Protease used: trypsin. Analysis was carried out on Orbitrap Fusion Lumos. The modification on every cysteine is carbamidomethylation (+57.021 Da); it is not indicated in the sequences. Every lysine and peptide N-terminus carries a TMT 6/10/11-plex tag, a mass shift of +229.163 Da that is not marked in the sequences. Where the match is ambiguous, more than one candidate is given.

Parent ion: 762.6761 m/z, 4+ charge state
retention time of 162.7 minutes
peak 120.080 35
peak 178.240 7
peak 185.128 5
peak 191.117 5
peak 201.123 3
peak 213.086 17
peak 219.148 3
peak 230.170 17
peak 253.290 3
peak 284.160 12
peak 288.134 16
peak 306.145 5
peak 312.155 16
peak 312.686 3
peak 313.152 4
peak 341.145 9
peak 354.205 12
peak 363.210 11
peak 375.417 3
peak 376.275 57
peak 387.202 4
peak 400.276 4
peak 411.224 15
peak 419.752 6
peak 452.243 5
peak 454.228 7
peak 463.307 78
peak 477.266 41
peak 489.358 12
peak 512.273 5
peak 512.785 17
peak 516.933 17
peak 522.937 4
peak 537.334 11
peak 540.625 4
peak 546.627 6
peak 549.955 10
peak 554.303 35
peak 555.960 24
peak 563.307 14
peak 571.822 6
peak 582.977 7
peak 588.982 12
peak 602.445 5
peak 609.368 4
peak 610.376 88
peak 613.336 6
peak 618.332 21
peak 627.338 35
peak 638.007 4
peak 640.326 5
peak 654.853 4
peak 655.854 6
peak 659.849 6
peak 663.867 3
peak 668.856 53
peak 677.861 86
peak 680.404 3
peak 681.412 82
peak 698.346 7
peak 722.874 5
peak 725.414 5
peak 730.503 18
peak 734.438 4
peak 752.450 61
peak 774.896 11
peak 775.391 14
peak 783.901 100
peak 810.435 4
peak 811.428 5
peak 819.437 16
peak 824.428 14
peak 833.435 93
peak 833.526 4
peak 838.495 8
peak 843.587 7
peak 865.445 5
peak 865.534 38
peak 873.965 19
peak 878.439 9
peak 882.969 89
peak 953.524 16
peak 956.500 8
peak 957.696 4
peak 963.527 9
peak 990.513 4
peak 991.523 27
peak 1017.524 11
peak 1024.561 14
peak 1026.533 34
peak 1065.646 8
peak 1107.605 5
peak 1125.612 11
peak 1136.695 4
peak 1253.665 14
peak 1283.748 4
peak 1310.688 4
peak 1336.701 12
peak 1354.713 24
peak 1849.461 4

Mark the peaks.
- 376.28: y1 +K
- 463.31: y2 +S
- 610.38: y3 +F
- 681.41: y4 +A
- 752.45: y5 +A
- 865.53: y6 +L
- 1065.65: y8 +SI
- 1136.70: y9 +A
- 1283.75: y10 +F
- 400.28: b2 +GI
- 537.33: b3 +H
- 312.69: b4^2 +S
- 725.41: b5 +T
- 363.21: b5^2
- 838.50: b6 +I
- 419.75: b6^2
- 953.52: b7 +D
- 477.27: b7^2
- 1024.56: b8 +A
- 512.79: b8^2
- 1125.61: b9 +T
- 563.31: b9^2
- 1253.67: b10 +Q
- 627.34: b10^2
- 1354.71: b11 +T
- 677.86: b11^2
- 783.90: b13^2 +PD
- 833.44: b14^2 +V
- 882.97: b15^2 +V
- 956.50: b16^2 +F
- 1336.70: b24^2
- 734.44: y5-H2O
- 354.21: b5-H2O^2
- 1107.61: b9-H2O
- 554.30: b9-H2O^2
- 618.33: b10-H2O^2
- 668.86: b11-H2O^2
- 774.90: b13-H2O^2
- 775.39: b13-NH3^2
- 824.43: b14-H2O^2
- 873.97: b15-H2O^2
- 1026.53: b18-H2O^2
- 185.13: int(LA)
- 201.12: int(SI)
- 213.09: int(PD)
- 288.13: int(FAS-H2O)
- 306.15: int(FAS)
- 312.16: int(PDV)
- 411.22: int(PDVV)
- 120.08: immonium F
- 230.17: whole tag

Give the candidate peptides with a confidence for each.
GIHSTIDATQTPDVVFASILAAFSK
Confidence: 99%

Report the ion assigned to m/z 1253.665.
m/z 1253.665 corresponds to b10, i.e. the first 10 residues (GIHSTIDATQ), charge 1+.

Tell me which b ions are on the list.
b2, b3, b4, b5, b6, b7, b8, b9, b10, b11, b13, b14, b15, b16 and b24.

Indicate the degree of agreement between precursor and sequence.
The m/z calculates to 762.6759, so the error is +0.3 ppm.

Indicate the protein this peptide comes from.
Adenylate kinase 2, mitochondrial (AK2, A0ABI8AP21), residues 207 to 231.